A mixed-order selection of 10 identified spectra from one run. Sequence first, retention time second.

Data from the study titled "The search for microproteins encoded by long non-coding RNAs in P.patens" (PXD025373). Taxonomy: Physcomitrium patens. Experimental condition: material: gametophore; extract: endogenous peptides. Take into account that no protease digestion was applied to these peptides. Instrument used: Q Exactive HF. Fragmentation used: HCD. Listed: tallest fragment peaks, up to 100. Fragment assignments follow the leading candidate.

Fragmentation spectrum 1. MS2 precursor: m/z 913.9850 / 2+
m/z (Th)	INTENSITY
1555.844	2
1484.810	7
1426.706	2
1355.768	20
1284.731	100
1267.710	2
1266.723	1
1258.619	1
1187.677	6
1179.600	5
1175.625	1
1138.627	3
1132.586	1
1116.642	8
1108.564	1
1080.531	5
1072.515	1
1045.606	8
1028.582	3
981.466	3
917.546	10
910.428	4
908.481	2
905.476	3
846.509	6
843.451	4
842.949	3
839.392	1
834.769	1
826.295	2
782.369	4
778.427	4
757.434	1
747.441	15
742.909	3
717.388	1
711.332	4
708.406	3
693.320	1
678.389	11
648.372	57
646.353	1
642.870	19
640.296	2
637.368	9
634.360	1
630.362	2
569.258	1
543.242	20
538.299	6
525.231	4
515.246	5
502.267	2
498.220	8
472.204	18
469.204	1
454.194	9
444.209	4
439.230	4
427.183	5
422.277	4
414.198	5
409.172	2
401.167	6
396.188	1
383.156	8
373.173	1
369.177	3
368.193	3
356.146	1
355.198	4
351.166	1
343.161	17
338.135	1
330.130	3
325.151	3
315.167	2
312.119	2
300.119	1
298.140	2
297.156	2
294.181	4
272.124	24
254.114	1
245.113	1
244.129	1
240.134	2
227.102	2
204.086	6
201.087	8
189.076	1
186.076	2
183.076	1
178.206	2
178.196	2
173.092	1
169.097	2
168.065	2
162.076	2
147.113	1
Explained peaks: 147.113 y1, 294.181 y2, 422.277 y3, 648.372 y5, 747.441 y6, 846.509 y7, 917.546 y8, 1045.606 y9, 1116.642 y10, 1187.677 y11, 1284.731 y12, 642.870 y12^2+, 1355.768 y13, 678.389 y13^2+, 1484.810 y14, 742.909 y14^2+, 1555.844 y15, 778.427 y15^2+, 842.949 y16^2+, 272.124 b3, 343.161 b4, 472.204 b5, 543.242 b6, 640.296 b7, 711.332 b8, 782.369 b9, 910.428 b10, 981.466 b11, 1080.531 b12, 1179.600 b13, 630.362 y5-H2O, 1028.582 y9-NH3, 1266.723 y12-H2O, 1267.710 y12-NH3, 634.360 y12-NH3^2+, 254.114 b3-H2O, 325.151 b4-H2O, 454.194 b5-H2O, 525.231 b6-H2O, 693.320 b8-H2O, 244.129 a3, 315.167 a4, 444.209 a5, 515.246 a6, 905.476 prec-NH3^2+, 169.097 int AP, 173.092 int AE-CO, 183.076 int AE-H2O, 201.087 int AE, 227.102 int PE, 240.134 int APA, 298.140 int EAP, 312.119 int EAE-H2O, 330.130 int EAE, 355.198 int PEK, 368.193 int PAAQ, 369.177 int AEAP, 401.167 int AEAE, 439.230 int PAAQA, 502.267 int PEKF, 538.299 int PAAQAV, 843.451 y16^2+ isotope
Ranked matches:
1. AAEAEAPAAQAVVPEKFK: very high
RT: 35.4 min

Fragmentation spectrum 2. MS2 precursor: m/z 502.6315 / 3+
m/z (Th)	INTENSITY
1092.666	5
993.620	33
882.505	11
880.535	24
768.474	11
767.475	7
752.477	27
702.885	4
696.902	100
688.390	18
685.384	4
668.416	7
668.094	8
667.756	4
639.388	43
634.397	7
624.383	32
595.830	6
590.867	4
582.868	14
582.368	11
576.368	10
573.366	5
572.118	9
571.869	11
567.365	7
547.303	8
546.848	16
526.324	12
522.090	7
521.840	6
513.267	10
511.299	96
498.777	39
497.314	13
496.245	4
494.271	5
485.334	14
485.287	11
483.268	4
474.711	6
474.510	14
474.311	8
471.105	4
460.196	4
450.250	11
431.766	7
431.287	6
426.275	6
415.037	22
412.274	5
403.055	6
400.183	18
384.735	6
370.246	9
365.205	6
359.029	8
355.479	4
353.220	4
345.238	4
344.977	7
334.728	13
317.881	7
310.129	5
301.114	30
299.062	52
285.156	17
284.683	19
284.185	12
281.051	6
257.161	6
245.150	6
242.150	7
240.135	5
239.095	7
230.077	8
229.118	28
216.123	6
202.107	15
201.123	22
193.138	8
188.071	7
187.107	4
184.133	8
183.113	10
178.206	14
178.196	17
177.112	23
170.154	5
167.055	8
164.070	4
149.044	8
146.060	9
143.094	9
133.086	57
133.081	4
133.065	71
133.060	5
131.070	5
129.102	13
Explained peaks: 187.107 y2, 511.299 y5, 624.383 y6, 752.477 y7, 880.535 y8, 993.620 y9, 497.314 y9^2+, 546.848 y10^2+, 582.368 y11^2+, 639.388 y12^2+, 696.902 y13^2+, 229.118 b2, 513.267 b5, 882.505 b8, 240.135 y3-H2O, 494.271 y5-NH3, 688.390 y13-NH3^2+, 496.245 b5-NH3, 201.123 a2, 285.156 int NAV, 301.114 int DNA, 370.246 int LQK, 400.183 int DNAV, 582.868 y11^2+ isotope
Ranked matches:
1. IDNAVLQKIPRAPA: very high
RT: 43.5 min

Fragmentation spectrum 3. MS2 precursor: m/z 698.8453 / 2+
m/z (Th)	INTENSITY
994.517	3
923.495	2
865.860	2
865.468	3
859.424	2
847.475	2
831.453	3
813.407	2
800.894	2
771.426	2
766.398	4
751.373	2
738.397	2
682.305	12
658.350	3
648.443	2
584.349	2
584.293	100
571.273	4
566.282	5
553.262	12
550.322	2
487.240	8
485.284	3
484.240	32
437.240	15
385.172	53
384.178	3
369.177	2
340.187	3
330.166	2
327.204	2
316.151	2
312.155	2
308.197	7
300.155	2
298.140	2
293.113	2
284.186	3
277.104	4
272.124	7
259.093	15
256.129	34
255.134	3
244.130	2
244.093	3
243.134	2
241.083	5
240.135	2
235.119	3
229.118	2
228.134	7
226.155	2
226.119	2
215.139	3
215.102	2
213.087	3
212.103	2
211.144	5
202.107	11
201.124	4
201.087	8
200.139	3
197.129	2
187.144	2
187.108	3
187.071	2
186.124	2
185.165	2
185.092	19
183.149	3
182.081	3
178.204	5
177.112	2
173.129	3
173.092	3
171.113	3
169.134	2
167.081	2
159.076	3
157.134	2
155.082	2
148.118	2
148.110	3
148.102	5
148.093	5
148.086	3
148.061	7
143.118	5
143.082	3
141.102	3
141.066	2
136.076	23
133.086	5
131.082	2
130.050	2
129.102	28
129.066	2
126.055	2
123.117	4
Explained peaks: 148.061 y1, 277.104 y2, 487.240 y4, 584.293 y5, 185.092 b2, 256.129 b3, 385.172 b4, 484.240 b5, 571.273 b6, 813.407 b8, 130.050 y1-H2O, 259.093 y2-H2O, 566.282 y5-H2O, 994.517 y9-H2O, 167.081 b2-H2O, 553.262 b6-H2O, 682.305 b7-H2O, 228.134 a3, 143.082 int AA, 173.092 int AE-CO, 183.149 int LP-CO, 187.108 int VS, 201.087 int AE, 201.124 int EV-CO, 211.144 int LP, 215.139 int EL-CO, 229.118 int EV, 243.134 int EL, 272.124 int AAE, 298.140 int EVS-H2O, 300.155 int AEV, 308.197 int LPP, 312.155 int SEL-H2O, 316.151 int EVS, 330.166 int SEL, 340.187 int ELP, 437.240 int ELPP
Ranked matches:
1. (ac)-AAAEVSELPPLEE: very high
RT: 65.5 min

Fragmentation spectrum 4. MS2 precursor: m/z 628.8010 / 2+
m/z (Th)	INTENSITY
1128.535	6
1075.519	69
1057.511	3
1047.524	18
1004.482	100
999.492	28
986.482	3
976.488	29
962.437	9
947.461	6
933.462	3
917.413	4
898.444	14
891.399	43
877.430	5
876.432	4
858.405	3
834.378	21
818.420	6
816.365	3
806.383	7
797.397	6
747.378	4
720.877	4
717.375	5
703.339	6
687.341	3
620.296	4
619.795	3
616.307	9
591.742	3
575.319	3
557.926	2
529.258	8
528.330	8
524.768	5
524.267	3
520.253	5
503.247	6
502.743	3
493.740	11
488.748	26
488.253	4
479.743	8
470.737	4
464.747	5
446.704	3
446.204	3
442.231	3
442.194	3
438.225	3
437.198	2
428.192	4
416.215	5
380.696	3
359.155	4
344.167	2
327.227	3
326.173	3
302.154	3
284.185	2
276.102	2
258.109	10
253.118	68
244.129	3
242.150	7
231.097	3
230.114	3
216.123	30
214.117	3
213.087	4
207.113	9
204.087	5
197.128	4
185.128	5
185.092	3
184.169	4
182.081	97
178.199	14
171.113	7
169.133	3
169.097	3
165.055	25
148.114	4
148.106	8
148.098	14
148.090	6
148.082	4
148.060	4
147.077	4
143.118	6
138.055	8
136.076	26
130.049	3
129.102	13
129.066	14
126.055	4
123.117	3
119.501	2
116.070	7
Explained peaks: 182.081 y1, 253.118 y2, 797.397 y7, 898.444 y8, 999.492 y9, 1128.535 y10, 129.066 b2, 258.109 b3, 359.155 b4, 616.307 b6, 703.339 b7, 834.378 b8, 891.399 b9, 446.204 b9^2+, 1004.482 b10, 502.743 b10^2+, 1075.519 b11, 442.194 b5-H2O, 816.365 b8-H2O, 437.198 b9-H2O^2+, 493.740 b10-H2O^2+, 1057.511 b11-H2O, 529.258 b11-H2O^2+, 230.114 a3, 806.383 a8, 976.488 a10, 1047.524 a11, 619.795 prec-H2O^2+, 143.118 int GL-CO, 171.113 int GL, 185.128 int LA, 213.087 int ET-H2O, 231.097 int ET, 242.150 int GLA, 276.102 int SMG, 302.154 int MGL, 136.076 Y immonium, 446.704 b9^2+ isotope, 620.296 prec-H2O^2+ isotope
Ranked matches:
1. GAETTRSMGLAY: very high
RT: 34.8 min

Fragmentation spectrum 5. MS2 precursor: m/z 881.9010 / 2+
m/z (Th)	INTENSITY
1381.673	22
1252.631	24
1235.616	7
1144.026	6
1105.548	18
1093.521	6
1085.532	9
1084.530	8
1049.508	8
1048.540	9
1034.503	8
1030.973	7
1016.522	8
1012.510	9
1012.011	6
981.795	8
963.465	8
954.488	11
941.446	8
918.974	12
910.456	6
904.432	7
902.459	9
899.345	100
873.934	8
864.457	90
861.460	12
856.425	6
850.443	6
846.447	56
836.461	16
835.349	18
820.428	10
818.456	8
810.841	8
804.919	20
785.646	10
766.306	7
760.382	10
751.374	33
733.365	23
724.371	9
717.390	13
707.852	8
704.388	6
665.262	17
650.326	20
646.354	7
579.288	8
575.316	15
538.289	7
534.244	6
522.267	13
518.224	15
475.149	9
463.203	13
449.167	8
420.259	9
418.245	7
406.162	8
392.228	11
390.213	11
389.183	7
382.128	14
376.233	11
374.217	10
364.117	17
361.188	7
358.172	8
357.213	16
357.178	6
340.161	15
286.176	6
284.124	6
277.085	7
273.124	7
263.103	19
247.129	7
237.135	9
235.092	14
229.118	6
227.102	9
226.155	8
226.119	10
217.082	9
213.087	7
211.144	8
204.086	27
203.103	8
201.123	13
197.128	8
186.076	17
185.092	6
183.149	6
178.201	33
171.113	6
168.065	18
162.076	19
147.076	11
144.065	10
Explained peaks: 235.092 y2, 382.128 y3, 899.345 y8, 237.135 b2, 522.267 b5, 579.288 b6, 650.326 b7, 751.374 b8, 864.457 b9, 1048.540 b11, 1252.631 b13, 1381.673 b14, 217.082 y2-H2O, 364.117 y3-H2O, 835.349 y8-CH4SO, 733.365 b8-H2O, 846.447 b9-H2O, 836.461 a9, 286.176 int ATL, 389.183 int PSGF, 518.224 int PSGFE, 665.262 int PSGFEM(ox)
Ranked matches:
1. HVDGLGATLPSGFEM(ox)TD: very high
RT: 52.5 min

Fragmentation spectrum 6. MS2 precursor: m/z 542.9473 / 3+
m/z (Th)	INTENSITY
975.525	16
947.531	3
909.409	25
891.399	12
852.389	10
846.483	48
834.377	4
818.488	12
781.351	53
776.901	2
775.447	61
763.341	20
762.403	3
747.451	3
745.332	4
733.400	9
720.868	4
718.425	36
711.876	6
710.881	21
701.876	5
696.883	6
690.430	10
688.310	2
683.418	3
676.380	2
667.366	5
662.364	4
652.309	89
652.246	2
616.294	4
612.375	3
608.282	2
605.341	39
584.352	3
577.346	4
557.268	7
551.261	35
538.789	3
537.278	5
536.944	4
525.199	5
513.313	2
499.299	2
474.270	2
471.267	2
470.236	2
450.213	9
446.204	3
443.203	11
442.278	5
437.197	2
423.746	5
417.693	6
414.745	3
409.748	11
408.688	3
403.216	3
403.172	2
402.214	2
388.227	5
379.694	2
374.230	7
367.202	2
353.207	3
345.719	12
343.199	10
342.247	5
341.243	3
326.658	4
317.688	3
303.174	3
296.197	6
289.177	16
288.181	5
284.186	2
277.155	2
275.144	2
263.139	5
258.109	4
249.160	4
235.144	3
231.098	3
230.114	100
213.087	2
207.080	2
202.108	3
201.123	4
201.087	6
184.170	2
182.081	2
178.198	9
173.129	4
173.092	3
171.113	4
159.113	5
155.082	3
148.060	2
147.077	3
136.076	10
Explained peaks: 207.080 y2, 450.213 y4, 551.261 y5, 652.309 y6, 326.658 y6^2+, 781.351 y7, 852.389 y8, 909.409 y9, 720.868 y13^2+, 442.278 b4, 605.341 b5, 303.174 b5^2+, 718.425 b6, 775.447 b7, 388.227 b7^2+, 846.483 b8, 423.746 b8^2+, 975.525 b9, 538.789 b10^2+, 667.366 b12^2+, 710.881 b13^2+, 763.341 y7-H2O, 834.377 y8-H2O, 417.693 y8-H2O^2+, 891.399 y9-H2O, 446.204 y9-H2O^2+, 414.745 b8-H2O^2+, 701.876 b13-H2O^2+, 159.113 a2, 577.346 a5, 690.430 a6, 747.451 a7, 818.488 a8, 947.531 a9, 536.944 prec-H2O^3+, 171.113 int LG, 173.092 int AE-CO, 201.087 int AE, 213.087 int ET-H2O, 231.098 int ET, 235.144 int VY-CO, 249.160 int YL-CO, 258.109 int GAE, 263.139 int VY, 277.155 int YL, 136.076 Y immonium, 537.278 prec-H2O^3+ isotope
Ranked matches:
1. SVRVYLGAETTRSMG: very high
RT: 34.4 min

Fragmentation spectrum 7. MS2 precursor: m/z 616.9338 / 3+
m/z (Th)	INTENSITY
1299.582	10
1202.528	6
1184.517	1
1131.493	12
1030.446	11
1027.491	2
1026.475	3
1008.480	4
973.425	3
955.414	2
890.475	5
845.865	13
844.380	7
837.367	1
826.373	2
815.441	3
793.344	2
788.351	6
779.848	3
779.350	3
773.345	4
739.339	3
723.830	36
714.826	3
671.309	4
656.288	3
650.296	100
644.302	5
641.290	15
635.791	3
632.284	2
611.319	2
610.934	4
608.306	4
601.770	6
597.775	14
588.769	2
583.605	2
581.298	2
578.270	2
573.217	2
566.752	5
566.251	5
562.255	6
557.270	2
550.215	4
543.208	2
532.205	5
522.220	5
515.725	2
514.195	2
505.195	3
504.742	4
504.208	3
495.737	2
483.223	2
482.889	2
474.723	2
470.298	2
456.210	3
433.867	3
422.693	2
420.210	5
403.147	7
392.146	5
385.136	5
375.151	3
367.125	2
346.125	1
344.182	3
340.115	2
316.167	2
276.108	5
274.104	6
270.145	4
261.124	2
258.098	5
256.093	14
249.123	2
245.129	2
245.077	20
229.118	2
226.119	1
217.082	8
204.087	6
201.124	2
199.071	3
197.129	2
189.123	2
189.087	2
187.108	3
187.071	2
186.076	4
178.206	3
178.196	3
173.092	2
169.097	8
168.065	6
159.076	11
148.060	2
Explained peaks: 420.210 y4, 557.270 y5, 644.302 y6, 773.345 y7, 844.380 y8, 422.693 y8^2+, 973.425 y9, 1030.446 y10, 515.725 y10^2+, 1131.493 y11, 566.251 y11^2+, 1202.528 y12, 601.770 y12^2+, 1299.582 y13, 650.296 y13^2+, 723.830 y14^2+, 788.351 y15^2+, 845.865 y16^2+, 159.076 b2, 274.104 b3, 403.147 b4, 550.215 b5, 779.350 b15^2+, 826.373 y8-H2O, 955.414 y9-H2O, 1184.517 y12-H2O, 641.290 y13-H2O^2+, 714.826 y14-H2O^2+, 256.093 b3-H2O, 385.136 b4-H2O, 532.205 b5-H2O, 375.151 a4, 522.220 a5, 610.934 prec-H2O^3+, 169.097 int PA, 173.092 int AT, 187.071 int GE, 189.087 int TD-CO, 199.071 int TD-H2O, 217.082 int TD, 245.077 int DE, 245.129 int FP, 270.145 int PAT, 316.167 int FPA, 346.125 int TDE, 392.146 int DEF, 456.210 int PATGE, 566.752 y11^2+ isotope, 779.848 b15^2+ isotope
Ranked matches:
1. GTDEFPATGEAESHKDAS: very high
RT: 18.9 min

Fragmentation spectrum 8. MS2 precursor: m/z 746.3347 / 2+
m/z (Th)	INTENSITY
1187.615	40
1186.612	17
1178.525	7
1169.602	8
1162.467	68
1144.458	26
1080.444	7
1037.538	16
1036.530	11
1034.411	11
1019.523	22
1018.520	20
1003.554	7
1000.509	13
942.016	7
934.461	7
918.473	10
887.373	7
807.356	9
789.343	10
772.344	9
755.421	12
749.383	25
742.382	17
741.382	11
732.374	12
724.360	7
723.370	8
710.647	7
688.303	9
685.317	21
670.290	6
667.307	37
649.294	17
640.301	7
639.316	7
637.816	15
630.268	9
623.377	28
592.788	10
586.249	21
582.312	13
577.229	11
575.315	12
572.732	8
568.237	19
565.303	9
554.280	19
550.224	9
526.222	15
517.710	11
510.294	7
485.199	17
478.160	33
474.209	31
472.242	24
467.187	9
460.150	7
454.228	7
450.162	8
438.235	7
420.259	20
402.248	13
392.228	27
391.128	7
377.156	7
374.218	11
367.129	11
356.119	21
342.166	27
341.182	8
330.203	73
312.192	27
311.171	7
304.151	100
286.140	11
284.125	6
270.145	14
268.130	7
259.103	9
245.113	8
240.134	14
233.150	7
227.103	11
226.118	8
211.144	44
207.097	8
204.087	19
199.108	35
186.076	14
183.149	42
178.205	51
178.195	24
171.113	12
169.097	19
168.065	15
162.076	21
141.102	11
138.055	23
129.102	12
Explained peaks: 233.150 y2, 330.203 y3, 807.356 y7, 259.103 b4, 485.199 b6, 586.249 b7, 685.317 b8, 772.344 b9, 887.373 b10, 1034.411 b11, 1162.467 b12, 312.192 y3-H2O, 789.343 y7-H2O, 467.187 b6-H2O, 568.237 b7-H2O, 667.307 b8-H2O, 1144.458 b12-H2O, 284.125 int GPE, 391.128 int DM(ox)Q, 478.160 int SDM(ox)Q
Ranked matches:
1. SGGGPETVSDM(ox)QPLT: very high
RT: 28.8 min

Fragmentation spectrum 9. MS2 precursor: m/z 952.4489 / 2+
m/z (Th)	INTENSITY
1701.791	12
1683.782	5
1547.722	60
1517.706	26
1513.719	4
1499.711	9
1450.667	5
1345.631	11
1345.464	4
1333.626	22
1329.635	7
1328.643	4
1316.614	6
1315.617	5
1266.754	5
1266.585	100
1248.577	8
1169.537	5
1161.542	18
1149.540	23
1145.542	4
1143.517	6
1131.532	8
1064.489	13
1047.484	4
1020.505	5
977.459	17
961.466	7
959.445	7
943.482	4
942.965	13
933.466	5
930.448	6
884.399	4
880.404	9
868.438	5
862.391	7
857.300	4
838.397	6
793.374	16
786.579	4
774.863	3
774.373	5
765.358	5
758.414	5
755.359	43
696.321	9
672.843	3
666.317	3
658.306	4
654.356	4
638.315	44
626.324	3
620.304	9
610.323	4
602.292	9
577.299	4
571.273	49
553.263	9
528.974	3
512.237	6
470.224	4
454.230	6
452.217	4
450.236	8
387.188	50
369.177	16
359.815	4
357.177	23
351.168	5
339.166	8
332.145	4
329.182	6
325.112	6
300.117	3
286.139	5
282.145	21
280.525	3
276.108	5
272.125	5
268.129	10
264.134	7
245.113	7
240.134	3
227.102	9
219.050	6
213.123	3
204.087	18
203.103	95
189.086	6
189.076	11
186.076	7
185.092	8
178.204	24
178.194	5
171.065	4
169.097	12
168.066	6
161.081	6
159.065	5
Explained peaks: 203.103 y2, 387.188 y4, 571.273 y6, 658.306 y7, 755.359 y8, 884.399 y9, 1169.537 y12, 1266.585 y13, 1450.667 y15, 1547.722 y16, 189.086 b2, 286.139 b3, 357.177 b4, 454.230 b5, 638.315 b7, 933.466 b10, 1020.505 b11, 1149.540 b12, 1333.626 b14, 1517.706 b16, 1701.791 b18, 185.092 y2-H2O, 272.125 y3-H2O, 369.177 y4-H2O, 553.263 y6-H2O, 1248.577 y13-H2O, 268.129 b3-H2O, 339.166 b4-H2O, 620.304 b7-H2O, 1131.532 b12-H2O, 1315.617 b14-H2O, 1499.711 b16-H2O, 1683.782 b18-H2O, 329.182 a4, 610.323 a7, 169.097 int PA, 227.102 int EP, 264.134 int PPS-H2O, 282.145 int PPS, 450.236 int PAPPS, 512.237 int PPTSE, 577.299 int PPSPPT, 1316.614 b14-H2O isotope
Ranked matches:
1. TSPAPPSPPTSEPSPSPSPS: very high
RT: 28.5 min

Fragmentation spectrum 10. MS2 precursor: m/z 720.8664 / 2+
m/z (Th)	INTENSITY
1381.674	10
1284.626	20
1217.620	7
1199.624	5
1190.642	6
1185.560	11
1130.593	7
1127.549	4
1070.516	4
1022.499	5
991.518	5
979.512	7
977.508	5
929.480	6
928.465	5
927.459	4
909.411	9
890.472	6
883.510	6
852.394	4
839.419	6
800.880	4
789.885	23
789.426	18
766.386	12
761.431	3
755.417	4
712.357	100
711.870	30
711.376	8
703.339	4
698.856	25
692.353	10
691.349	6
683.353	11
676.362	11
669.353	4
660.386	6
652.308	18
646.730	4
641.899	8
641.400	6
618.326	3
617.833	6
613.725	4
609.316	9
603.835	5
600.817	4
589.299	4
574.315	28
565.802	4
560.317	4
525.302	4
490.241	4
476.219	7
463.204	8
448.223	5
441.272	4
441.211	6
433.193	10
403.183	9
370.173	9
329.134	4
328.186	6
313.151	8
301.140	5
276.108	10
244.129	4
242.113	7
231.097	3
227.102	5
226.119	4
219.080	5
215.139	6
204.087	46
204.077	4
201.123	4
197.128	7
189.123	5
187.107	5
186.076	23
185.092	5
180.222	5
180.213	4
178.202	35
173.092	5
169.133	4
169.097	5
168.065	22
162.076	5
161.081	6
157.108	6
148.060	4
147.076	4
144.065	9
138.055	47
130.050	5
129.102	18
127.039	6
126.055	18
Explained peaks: 652.308 y6, 852.394 y8, 909.411 y9, 1022.499 y10, 1185.560 y11, 1284.626 y12, 660.386 b6, 789.426 b7, 890.472 b8, 991.518 b9, 574.315 b10^2+, 617.833 b11^2+, 683.353 b12^2+, 433.193 y4-NH3, 1130.593 b10-NH3, 565.802 b10-NH3^2+, 1217.620 b11-NH3, 609.316 b11-NH3^2+, 761.431 a7, 711.870 prec-H2O^2+, 712.357 prec-NH3^2+, 403.183 int AETT
Ranked matches:
1. RVYLGAETTRSMG: very high
RT: 24.5 min